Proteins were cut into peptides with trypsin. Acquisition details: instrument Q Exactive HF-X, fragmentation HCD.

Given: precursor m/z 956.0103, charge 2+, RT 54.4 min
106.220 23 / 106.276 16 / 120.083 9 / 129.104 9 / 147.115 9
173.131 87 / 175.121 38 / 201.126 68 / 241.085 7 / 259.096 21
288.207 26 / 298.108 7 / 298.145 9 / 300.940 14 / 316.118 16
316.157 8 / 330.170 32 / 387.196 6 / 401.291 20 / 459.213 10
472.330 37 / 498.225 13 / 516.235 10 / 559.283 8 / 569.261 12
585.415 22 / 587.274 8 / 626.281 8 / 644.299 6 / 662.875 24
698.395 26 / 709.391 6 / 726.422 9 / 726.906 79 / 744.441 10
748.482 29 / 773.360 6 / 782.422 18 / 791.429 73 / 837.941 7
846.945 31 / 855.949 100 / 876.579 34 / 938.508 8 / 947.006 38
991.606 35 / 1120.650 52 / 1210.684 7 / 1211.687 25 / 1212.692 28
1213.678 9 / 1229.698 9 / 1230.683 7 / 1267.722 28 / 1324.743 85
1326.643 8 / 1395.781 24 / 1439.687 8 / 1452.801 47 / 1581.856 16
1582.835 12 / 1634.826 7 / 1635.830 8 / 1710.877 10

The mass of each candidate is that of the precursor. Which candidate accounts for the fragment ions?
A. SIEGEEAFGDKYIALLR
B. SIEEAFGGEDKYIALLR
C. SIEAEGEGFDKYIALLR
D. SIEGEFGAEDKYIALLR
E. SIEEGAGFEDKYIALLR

E, SIEEGAGFEDKYIALLR. Tally of matched b and y ions: 18 for A, 19 for B, 18 for C, 19 for D and 27 for E.

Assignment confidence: near certain, 99%
Labelled peaks: y15^2+ at 855.95, a2 at 173.13, y11 at 1324.74, y13^2+ at 726.91, y14^2+ at 791.43, b2 at 201.13, y9 at 1120.65, y13 at 1452.80, y1 at 175.12, precursor-H2O^2+ at 947.01, y4 at 472.33, y8 at 991.61, y7 at 876.58, b3 at 330.17, y15-H2O^2+ at 846.95, y6 at 748.48, y10 at 1267.72, y2 at 288.21, y12^2+ at 698.40, y12 at 1395.78, y11^2+ at 662.88, y5 at 585.42, internal EE at 259.10, y3 at 401.29, y14-H2O^2+ at 782.42, y14 at 1581.86, internal EEG at 316.12, b5-H2O at 498.23, b6-H2O at 569.26, b5 at 516.24, b4 at 459.21, y15 at 1710.88, immonium F at 120.08, b7-H2O at 626.28, b13 at 1439.69, a6 at 559.28, b6 at 587.27, internal EE-H2O at 241.09, internal EEG-H2O at 298.11, b8-H2O at 773.36, b7 at 644.30